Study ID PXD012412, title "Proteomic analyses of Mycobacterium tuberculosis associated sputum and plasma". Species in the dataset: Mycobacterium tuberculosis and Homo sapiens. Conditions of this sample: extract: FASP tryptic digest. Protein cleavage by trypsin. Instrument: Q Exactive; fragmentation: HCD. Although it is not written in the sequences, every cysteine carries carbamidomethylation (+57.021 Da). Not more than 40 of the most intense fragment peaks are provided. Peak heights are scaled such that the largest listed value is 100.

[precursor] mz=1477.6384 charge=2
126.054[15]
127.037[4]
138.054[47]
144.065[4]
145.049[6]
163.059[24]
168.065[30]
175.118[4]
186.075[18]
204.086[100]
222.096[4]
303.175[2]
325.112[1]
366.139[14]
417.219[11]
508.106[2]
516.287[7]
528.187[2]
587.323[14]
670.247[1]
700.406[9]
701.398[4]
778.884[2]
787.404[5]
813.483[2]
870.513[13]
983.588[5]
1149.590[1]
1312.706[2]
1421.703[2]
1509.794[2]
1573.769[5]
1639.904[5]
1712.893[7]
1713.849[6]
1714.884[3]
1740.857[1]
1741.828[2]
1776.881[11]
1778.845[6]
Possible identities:
* NM[+15.9949]SNQLGLLAVNQR plus an N-glycan near 1378 Da; its composition is open, taking the precursor as the M+2 isotope peak (prob. 0.90)
What each peak is:
175.118	y1
303.175	y2
417.219	y3
516.287	y4
587.323	y5
700.406	y6
813.483	y7
870.513	y8
983.588	y9
138.054	oxonium HexNAc fragment
144.065	oxonium HexNAc fragment
168.065	oxonium HexNAc-2H2O
186.075	oxonium HexNAc-H2O
204.086	oxonium HexNAc
366.139	oxonium HexHexNAc
528.187	oxonium Hex2HexNAc
787.404	Y0^2
1776.881	Y1